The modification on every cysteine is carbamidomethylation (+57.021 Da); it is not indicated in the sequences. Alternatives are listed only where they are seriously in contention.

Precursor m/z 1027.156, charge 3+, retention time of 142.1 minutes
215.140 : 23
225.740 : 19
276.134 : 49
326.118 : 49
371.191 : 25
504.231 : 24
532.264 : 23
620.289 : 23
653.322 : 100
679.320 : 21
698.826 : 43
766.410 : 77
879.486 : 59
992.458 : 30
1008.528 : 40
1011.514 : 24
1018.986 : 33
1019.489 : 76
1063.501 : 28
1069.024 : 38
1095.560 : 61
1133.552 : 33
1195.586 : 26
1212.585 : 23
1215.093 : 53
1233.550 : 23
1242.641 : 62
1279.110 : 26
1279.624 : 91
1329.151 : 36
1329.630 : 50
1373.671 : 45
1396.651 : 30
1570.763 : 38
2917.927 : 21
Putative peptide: IDQLHQEQAFADFYMFSELLSDYIR, 90%
Modified residues: none
Elemental formula: C141H203N33O43S
Monoisotopic mass: 3078.4433 Da
Matched intensity: 40%
Backbone bonds with an ion: 9 of 24
Neutral mass: 3078.446 Da
Interpreted peaks: 653.322 (y5) | 766.410 (y6) | 879.486 (y7) | 1008.528 (y8) | 1095.560 (y9) | 1242.641 (y10) | 1373.671 (y11) | 1063.501 (b9) | 532.264 (b9 2+) | 1396.651 (b12) | 698.826 (b12 2+)

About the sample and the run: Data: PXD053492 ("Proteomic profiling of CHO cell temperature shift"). This sample is of Cricetulus griseus origin. Sample details: strain: CHO-K1 (monoclonal antibody producing); material: cells; medium: SFM-II; treatment: temperature shift to 31 °C. Proteins were proteolysed with trypsin. Measured on Orbitrap Eclipse (HCD).